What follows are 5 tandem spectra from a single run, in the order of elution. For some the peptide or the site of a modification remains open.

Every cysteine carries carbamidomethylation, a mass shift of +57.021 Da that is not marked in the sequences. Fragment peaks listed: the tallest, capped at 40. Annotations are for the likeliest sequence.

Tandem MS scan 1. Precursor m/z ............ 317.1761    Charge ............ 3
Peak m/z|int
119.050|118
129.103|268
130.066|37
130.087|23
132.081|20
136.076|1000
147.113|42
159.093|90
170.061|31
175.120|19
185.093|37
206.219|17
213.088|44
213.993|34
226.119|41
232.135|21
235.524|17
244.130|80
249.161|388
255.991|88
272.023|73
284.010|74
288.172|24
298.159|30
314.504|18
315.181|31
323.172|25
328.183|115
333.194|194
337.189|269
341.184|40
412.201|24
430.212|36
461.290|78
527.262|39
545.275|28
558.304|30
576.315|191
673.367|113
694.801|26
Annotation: [(136.076, "immonium Y"), (249.161, "a2"), (337.189, "y5 2+"), (129.103, "y1-H2O"), (333.194, "y2"), (576.315, "y4"), (328.183, "y5-H2O 2+"), (673.367, "y5"), (159.093, "immonium W"), (244.130, "internal DK"), (461.290, "y3"), (213.088, "internal PD"), (147.113, "y1"), (341.184, "internal PDK"), (527.262, "internal PDKW"), (185.093, "internal PD-CO"), (430.212, "internal DKW"), (315.181, "y2-H2O"), (558.304, "y4-H2O"), (130.087, "y1-NH3")]
Interpretation: YIPDKWK
Probability: 99%

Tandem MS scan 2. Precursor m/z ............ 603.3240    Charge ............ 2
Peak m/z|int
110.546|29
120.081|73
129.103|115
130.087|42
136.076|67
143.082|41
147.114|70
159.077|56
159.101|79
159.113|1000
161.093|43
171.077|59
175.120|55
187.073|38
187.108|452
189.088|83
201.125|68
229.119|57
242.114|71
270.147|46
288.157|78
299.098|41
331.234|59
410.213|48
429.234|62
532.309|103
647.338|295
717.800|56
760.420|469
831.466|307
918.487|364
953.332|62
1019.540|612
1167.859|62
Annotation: [(159.113, "a2"), (1019.540, "y10"), (760.420, "y7"), (187.108, "b2"), (918.487, "y9"), (831.466, "y8"), (647.338, "y6"), (129.103, "y1-H2O"), (532.309, "y5"), (189.088, "internal TS"), (288.157, "b3"), (147.114, "y1"), (201.125, "y2-NH3"), (331.234, "y3"), (171.077, "internal TS-H2O"), (229.119, "internal LD"), (159.077, "internal SA"), (270.147, "b3-H2O"), (161.093, "internal TS-CO"), (130.087, "y1-NH3")]
Interpretation: SVTSALDNSLAK
Probability: 99%

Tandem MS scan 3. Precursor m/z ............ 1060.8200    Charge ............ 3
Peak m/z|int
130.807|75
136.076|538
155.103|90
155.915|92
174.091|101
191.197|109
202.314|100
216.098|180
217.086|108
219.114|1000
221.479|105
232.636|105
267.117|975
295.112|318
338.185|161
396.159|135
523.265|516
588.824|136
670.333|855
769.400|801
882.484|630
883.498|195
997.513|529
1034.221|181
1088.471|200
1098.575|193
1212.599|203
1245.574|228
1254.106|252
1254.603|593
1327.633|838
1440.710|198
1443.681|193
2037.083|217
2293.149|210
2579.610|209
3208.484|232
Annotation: [(267.117, "a2"), (670.333, "y5"), (1327.633, "y11"), (769.400, "y6"), (882.484, "y7"), (1254.603, "y24 2+ 13C"), (136.076, "immonium Y"), (997.513, "y8"), (523.265, "y4"), (295.112, "b2"), (1254.106, "y24 2+"), (1245.574, "y24-NH3 2+"), (1212.599, "y10"), (1440.710, "y12"), (216.098, "internal TN"), (338.185, "y2"), (396.159, "b3")]
Interpretation: YMTNYGEEGTHVGSAAALDNTDLVFGQYR via the M+1 peak
Probability: 80%
Alternative assignments: YMTN(+0.98)YGEEGTHVGSAAALDNTDLVFGQYR - 5%

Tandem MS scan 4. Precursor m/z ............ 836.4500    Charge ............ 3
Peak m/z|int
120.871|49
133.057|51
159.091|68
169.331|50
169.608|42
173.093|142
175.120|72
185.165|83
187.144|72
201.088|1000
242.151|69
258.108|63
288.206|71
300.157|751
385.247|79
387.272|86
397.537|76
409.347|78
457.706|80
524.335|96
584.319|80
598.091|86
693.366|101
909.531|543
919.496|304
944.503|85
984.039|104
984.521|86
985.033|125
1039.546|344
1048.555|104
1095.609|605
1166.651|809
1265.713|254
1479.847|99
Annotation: [(201.088, "b2"), (1166.651, "y10"), (300.157, "b3"), (1095.609, "y9"), (909.531, "y8"), (1039.546, "y19-NH3 2+"), (919.496, "y17 2+"), (1265.713, "y11"), (173.093, "a2"), (984.039, "y18 2+"), (1479.847, "y13"), (524.335, "y4"), (387.272, "y3"), (385.247, "internal TLVA"), (175.120, "y1"), (288.206, "y2"), (242.151, "internal IQ"), (159.091, "immonium W"), (258.108, "internal QE")]
Interpretation: AEVIQEGSDVTLVAWGTQVHVIR
Probability: 99%

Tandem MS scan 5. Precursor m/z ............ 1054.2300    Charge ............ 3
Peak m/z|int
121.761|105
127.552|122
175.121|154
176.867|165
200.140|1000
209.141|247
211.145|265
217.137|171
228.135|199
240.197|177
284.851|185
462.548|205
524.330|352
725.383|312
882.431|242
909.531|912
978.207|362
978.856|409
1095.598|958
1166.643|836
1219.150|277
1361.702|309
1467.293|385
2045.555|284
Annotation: [(200.140, "a2"), (1095.598, "y9"), (909.531, "y8"), (1166.643, "y10"), (1467.293, "y27 2+"), (524.330, "y4"), (725.383, "b7"), (211.145, "internal IP"), (228.135, "b2"), (175.121, "y1")]
Interpretation: NIPLSQ(+0.98)AEVIQEGSDVTLVAWGTQVHVIR
Probability: 35%
Alternative assignments: NIPLSQAEVIQ(+0.98)EGSDVTLVAWGTQVHVIR - 25%; NIPLSQAEVIQEGSDVTLVAWGTQVHVIR via the M+1 peak - 20%; N(+0.98)IPLSQAEVIQEGSDVTLVAWGTQVHVIR - 5%

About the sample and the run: The sample material stems from Homo sapiens. Ions fragmented via HCD.